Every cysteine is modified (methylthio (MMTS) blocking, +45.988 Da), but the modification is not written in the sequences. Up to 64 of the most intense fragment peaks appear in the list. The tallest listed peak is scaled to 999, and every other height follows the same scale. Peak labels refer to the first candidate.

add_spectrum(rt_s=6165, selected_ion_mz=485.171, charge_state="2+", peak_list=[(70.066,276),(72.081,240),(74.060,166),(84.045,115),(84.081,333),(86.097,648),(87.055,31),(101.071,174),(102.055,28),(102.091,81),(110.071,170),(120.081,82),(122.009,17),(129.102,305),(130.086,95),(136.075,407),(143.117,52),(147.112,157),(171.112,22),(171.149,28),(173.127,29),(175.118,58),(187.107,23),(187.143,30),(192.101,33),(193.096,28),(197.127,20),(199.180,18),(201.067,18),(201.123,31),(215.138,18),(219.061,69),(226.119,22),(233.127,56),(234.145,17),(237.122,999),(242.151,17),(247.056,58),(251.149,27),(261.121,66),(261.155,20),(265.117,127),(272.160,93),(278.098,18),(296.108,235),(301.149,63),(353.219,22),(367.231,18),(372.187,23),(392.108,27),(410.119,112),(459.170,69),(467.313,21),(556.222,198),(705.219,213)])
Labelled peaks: y1 147.112, y2 296.108, y3 459.170, y4 556.222, y5 705.219, b2 265.117, y1-H2O 129.102, y1-NH3 130.086, y2-H2O 278.098, a1 74.060, a2 237.122, internal-CP-CO 219.061, internal-PY-CO 233.127, internal-CP 247.056, internal-PY 261.121, internal-YCP 410.119, immonium P 70.066, immonium K-NH3 84.081, immonium Y 136.075
Candidate: TYCPYCK (confidence 99%)
Mods: only the fixed ones
Calculated monoisotopic mass: 968.3264 Da
Source protein: Glutaredoxin-2 (GRX2, P17695)
Position in protein: 59-65
Precursor neutral mass: 968.327 Da
Order taken from the database: T1-Y2

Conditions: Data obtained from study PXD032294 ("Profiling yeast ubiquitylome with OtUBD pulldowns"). The sample derives from Saccharomyces cerevisiae. Yeast grown in YPD to mid-log phase and lysed by cryogrinding with NEM. Lysate was native or urea-denatured, then pulled down with OtUBD or control resin and eluted with glycine pH 2.5. Proteins were MMTS-alkylated, trypsin-digested and analysed by LC-MS/MS on a Q Exactive. Sample conditions: material: whole cell lysate, affinity pulldown eluate; medium: YPD; time: mid-exponential phase. Digested with trypsin. The instrument in this experiment was Q Exactive.